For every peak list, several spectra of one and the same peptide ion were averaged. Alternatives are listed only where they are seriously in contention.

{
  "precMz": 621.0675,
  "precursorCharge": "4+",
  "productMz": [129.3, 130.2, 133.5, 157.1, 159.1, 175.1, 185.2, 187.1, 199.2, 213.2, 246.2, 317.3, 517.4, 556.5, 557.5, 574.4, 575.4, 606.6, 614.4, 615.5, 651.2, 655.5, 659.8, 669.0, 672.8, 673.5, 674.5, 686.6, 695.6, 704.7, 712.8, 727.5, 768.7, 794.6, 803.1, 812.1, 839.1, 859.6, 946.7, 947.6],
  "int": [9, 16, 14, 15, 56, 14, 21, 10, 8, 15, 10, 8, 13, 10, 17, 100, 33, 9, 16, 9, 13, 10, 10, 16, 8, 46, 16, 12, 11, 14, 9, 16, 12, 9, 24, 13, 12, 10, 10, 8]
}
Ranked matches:
1) ENGIHKPESVSSAAQSWVGTVAAR, probability 99%
Modifications: none
Formula: C106H169N33O36
Theoretical neutral mass: 2480.2408 Da
Explained intensity: 60%
Bond coverage: 10 of 23
Residues the ladder does not order: E1-A13, T20-V21
Ion assignments: y1 +R (175.1) | y2 +A (246.2) | y3 +A (317.3) | y5 +TV (517.4) | y6 +G (574.4) | y7 +V (673.5) | y8 +W (859.6) | y9 +S (946.7) | b13^2 (669.0) | b14^2 +A (704.7) | b15^2 +Q (768.7) | b16^2 +S (812.1) | y7-H2O (655.5) | b16-H2O^2 (803.1) | imm W (159.1) | y6 isotope (575.4) | y7 isotope (674.5)

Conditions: Sampled organism(s): Zea mays. Fragmentation used: HCD. Fragment masses are of low resolution, good to about 0.5 m/z.